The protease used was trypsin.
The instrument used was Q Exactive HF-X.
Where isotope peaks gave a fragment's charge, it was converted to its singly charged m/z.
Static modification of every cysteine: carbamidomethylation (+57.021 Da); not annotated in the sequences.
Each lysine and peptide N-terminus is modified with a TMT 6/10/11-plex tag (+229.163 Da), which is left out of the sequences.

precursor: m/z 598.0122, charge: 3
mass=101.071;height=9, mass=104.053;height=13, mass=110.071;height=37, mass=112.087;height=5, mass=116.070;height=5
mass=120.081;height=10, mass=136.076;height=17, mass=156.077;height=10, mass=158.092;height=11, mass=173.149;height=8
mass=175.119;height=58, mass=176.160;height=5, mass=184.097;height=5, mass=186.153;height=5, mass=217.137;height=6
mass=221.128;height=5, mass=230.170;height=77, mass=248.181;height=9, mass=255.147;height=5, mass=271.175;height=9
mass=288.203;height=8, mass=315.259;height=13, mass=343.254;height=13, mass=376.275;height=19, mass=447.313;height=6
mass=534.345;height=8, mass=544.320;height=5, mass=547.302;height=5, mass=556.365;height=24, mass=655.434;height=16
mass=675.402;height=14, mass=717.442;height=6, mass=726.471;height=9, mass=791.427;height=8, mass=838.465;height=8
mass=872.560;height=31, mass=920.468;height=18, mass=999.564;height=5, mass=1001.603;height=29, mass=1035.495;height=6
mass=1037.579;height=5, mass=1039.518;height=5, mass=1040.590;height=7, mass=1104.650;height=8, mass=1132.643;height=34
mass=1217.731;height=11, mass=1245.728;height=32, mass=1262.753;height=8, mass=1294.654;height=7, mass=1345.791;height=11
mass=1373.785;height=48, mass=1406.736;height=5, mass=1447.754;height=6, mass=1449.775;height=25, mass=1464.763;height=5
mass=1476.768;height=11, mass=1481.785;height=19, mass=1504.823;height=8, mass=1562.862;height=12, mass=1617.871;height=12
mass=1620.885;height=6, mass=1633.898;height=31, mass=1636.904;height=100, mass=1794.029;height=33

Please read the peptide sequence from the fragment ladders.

Given a precursor m/z of 598.0122 and a charge of 3+, the neutral mass equals 1791.015 Da.

Series: y; read from: C-terminus; start: water plus a proton (19.018):
y1 175.119: +156.101 = R
y2 288.203: +113.084 = L/I
y4 547.302: +259.099 = a gap, perhaps C(+57.02) + V, or M + Q
y6 791.427: +244.125 = a gap, perhaps F + P, or L/I + M
y7 920.468: +129.041 = E
y8 1035.495: +115.027 = D
y10 1449.775: +414.280 = a gap, perhaps G + K(+229.16)
Taking the last y ion from MH+ leaves 342.25 = L/I with the terminal +229.16

Take a proton (1.007) as the start and read the b series from the N-terminus:
b1 343.254: +342.247 = L/I with the terminal +229.16
b? 872.560: +529.306 = unidentified residues
b? 1001.603: +129.043 = E
b? 1132.643: +131.040 = M
b? 1245.728: +113.085 = L/I
b? 1373.785: +128.057 = Q
b? 1504.823: +131.038 = M
Remainder from the last b ion to MH+ minus water: 269.19 = a gap, perhaps L/I + R

Sequence with mass gaps: L{414.280}DEMLQMLR. Leu and Ile weigh the same, so both are written L.

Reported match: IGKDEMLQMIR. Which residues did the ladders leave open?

- GK[+229.1629]: calculated 414.279, observed 414.280
Peptide mass: 1791.015 Da (calculated).

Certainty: 0.99
Peaks accounted for: 101.07 [Q immonium], 104.05 [M immonium], 112.09 [R-NH3 immonium], 158.09 [y1-NH3], 175.12 [y1], 230.17 [cleaved tag], 271.18 [y2-NH3], 288.20 [y2], 315.26 [a1], 343.25 [b1], 547.30 [y4], 791.43 [y6], 872.56 [b4], 920.47 [y7], 1001.60 [b5], 1035.50 [y8], 1104.65 [a6], 1132.64 [b6], 1217.73 [a7], 1245.73 [b7], 1345.79 [a8], 1373.79 [b8], 1449.78 [y10], 1504.82 [b9]